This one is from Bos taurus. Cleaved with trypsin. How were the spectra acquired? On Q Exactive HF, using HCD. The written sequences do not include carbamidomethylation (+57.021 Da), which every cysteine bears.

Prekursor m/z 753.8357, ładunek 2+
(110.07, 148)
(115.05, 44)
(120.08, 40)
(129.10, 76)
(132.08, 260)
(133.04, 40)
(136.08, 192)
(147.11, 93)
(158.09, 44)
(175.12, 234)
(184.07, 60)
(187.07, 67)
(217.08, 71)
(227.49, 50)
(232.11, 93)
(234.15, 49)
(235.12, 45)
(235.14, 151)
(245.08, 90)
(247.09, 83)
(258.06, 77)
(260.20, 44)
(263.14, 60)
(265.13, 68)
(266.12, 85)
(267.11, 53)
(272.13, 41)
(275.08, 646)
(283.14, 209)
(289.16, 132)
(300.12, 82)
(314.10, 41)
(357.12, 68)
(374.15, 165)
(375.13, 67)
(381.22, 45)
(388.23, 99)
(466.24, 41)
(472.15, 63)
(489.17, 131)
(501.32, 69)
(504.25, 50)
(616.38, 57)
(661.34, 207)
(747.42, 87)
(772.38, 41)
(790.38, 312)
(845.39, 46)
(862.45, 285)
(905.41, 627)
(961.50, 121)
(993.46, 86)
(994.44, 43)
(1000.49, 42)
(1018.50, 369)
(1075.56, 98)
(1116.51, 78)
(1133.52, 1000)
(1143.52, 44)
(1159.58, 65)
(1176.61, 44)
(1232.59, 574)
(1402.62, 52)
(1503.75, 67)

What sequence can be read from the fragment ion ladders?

Precursor neutral mass is 1505.657 Da (m/z 753.8357, charge state 2+).

The y-ion series, read from the C-terminus, with a start of 19.018 (water plus a proton):
y1 175.12: +156.10 = R
y2 289.16: +114.04 = N
y3 388.23: +99.07 = V
y4 501.32: +113.09 = L/I
y5 661.34: +160.02 = C(+57.02)
y6 790.38: +129.04 = E
y7 905.41: +115.03 = D
y8 1018.50: +113.09 = L/I
y9 1133.52: +115.02 = D
y10 1232.59: +99.07 = V
From the end of the y ladder to the whole peptide (MH+): 274.07 = a gap that could be C(+57.02) + N

Here is the b series, read from the N-terminus and starting from a proton (1.007):
b2 275.08: +274.07 = a gap that could be C(+57.02) + N
b3 374.15: +99.07 = V
b4 489.17: +115.02 = D

These steps get as far as [274.07 Da]VDLDECLVNR, leaving the gaps open. L stands for leucine or isoleucine, which have the same mass.

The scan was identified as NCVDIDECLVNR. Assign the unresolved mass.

274.07 = NC(+57.02) (calculated 274.074)
Its calculated mass is 1505.660 Da, and the precursor gives 1505.657.

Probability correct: 99%
Ion assignments:
133.04 imm(C(cam))
158.09 y1-NH3
175.12 y1
247.09 a2
258.06 b2-NH3
272.13 y2-NH3
275.08 b2
289.16 y2
357.12 b3-NH3
374.15 b3
375.13 internal-CVD
388.23 y3
472.15 b4-NH3
489.17 b4
501.32 y4
661.34 y5
772.38 y6-H2O
790.38 y6
905.41 y7
1000.49 y8-H2O
1018.50 y8
1116.51 y9-NH3
1133.52 y9
1232.59 y10
Likely also present: DESTNVDMTLVQR, 2+, precursor 754.36. Ions: b2 245.08, y5 616.38, y6 747.42, y7 862.45, y9 1075.56, y10 1176.61